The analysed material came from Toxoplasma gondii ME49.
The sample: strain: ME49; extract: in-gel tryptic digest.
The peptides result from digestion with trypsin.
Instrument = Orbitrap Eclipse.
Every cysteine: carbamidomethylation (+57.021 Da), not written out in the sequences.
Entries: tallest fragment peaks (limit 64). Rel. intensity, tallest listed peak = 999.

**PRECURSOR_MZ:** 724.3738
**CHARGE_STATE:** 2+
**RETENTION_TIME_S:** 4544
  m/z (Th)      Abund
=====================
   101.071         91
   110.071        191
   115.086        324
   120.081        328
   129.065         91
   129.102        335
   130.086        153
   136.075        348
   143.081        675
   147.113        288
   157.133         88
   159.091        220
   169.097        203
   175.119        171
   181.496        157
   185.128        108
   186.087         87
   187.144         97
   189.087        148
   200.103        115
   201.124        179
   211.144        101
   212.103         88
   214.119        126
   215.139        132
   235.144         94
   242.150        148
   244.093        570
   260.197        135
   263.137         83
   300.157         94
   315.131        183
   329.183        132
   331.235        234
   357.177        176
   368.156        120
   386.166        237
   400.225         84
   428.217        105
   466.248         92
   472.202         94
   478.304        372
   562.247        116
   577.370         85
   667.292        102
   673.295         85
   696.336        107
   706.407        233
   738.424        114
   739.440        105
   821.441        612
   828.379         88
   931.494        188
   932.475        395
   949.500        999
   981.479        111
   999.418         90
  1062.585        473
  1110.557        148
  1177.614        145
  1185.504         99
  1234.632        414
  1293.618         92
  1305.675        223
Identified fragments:
  147.11 y1+ +K
  260.20 y2+ +I
  331.24 y3+ +A
  478.30 y4+ +F
  577.37 y5+ +V
  706.41 y6+ +E
  821.44 y7+ +D
  949.50 y8+ +Q
  1062.59 y9+ +I
  1177.61 y10+ +D
  1234.63 y11+ +G
  1305.68 y12+ +A
  143.08 b2+ +AA
  214.12 b3+ +A
  386.17 b5+ +GD
  129.10 y1-H2O+
  130.09 y1-NH3+
  931.49 y8-H2O+
  932.48 y8-NH3+
  466.25 y8-H2O++
  368.16 b5-H2O+
  115.09 a2+
  129.07 AG internal
  157.13 AI-CO internal
  185.13 AI internal
  200.10 AAG internal
  242.15 IQ internal
  244.09 QD internal
  315.13 AAGD internal
  357.18 DIQ internal
  472.20 DIQD internal
  101.07 Imm-Q
  120.08 Imm-F
Best match: AAAGDIQDEVFAIK [99%]
Modified residues: none
Calculated monoisotopic mass: 1446.7355 Da
Precursor mass error: -1.7 ppm
Matched intensity: 69%
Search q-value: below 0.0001